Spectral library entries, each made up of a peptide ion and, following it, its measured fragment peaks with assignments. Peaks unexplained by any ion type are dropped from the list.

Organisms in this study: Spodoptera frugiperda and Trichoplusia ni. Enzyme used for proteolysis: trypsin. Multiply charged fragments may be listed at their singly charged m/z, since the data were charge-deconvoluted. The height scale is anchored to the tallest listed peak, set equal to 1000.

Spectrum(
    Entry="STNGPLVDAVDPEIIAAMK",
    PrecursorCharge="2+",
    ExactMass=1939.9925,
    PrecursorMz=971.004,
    msms=[(129.103,139,"y1-H2O"),(130.087,69,"y1-NH3"),(147.113,147,"y1"),(155.082,120,"GP internal"),(183.149,228,"PL-CO internal"),(211.144,255,"PL internal"),(227.103,147,"PE internal"),(268.166,175,"GPL internal"),(269.125,111,"NGP internal"),(278.154,144,"y2"),(286.140,66,"VDA internal"),(310.212,105,"PLV internal"),(340.187,240,"PEI internal"),(342.131,157,"DPE internal"),(349.190,151,"y3"),(360.153,151,"b4"),(382.210,66,"NGPL internal"),(420.228,399,"y4"),(425.237,106,"PLVD internal"),(453.272,151,"PEII internal"),(455.214,138,"DPEI internal"),(524.311,76,"PEIIA internal"),(533.314,256,"y5"),(595.346,137,"PLVDAV internal"),(646.398,122,"y6"),(652.337,65,"b7-NH3"),(872.491,1000,"y8"),(987.520,323,"y9"),(1086.587,223,"y10"),(1157.624,223,"y11"),(1272.651,714,"y12"),(1371.721,248,"y13"),(1581.855,59,"y15")]
)
Estimated confidence: 99%

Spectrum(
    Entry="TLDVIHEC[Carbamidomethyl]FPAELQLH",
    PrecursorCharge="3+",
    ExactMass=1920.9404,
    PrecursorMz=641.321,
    msms=[(110.072,401,"H immonium"),(120.081,349,"F immonium"),(141.102,47,"PA-CO internal"),(156.077,489,"y1"),(169.097,68,"PA internal"),(187.109,63,"DV-CO internal"),(187.144,1000,"a2"),(197.128,85,"b2-H2O"),(201.123,49,"LD-CO internal"),(215.103,100,"DV internal"),(215.139,197,"b2"),(229.118,45,"LD internal"),(242.150,56,"LQ internal"),(243.133,42,"EL internal"),(251.150,76,"y2-H2O"),(267.108,62,"HE internal"),(269.161,149,"y2"),(298.140,104,"PAE internal"),(314.170,31,"AEL internal"),(330.165,63,"b3"),(380.192,85,"y3-NH3"),(397.218,34,"y3"),(411.225,61,"b4-H2O"),(465.244,68,"DVIH internal"),(510.305,57,"y4"),(539.283,64,"PAELQ internal"),(639.354,56,"y5"),(652.367,51,"PAELQL internal"),(710.383,47,"y6"),(807.433,195,"y7"),(1115.524,30,"b9"),(1225.564,32,"y10-H2O"),(1380.635,48,"y11")]
)
Estimated confidence: 99%

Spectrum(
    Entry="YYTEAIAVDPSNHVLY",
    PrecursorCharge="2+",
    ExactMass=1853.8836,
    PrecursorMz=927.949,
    msms=[(110.072,154,"H immonium"),(136.076,1000,"Y immonium"),(284.124,113,"TEA-H2O internal"),(299.139,825,"a2"),(302.135,521,"TEA internal"),(314.172,57,"EAI internal"),(327.134,356,"b2"),(351.178,73,"NHV internal"),(376.150,107,"YTE-H2O internal"),(394.161,95,"YTE internal"),(410.171,216,"b3-H2O"),(415.218,70,"TEAI internal"),(428.181,153,"b3"),(436.196,480,"PSNH internal"),(465.198,260,"YTEA internal"),(531.292,132,"y4"),(535.263,570,"PSNHV internal"),(539.213,91,"b4-H2O"),(600.265,83,"a5"),(610.251,211,"b5-H2O"),(628.258,107,"b5"),(648.347,365,"PSNHVL internal"),(794.379,56,"b7-H2O"),(829.420,553,"y7"),(944.447,109,"y8"),(1043.511,59,"y9"),(1114.550,180,"y10"),(1227.633,81,"y11")]
)
Estimated confidence: 99%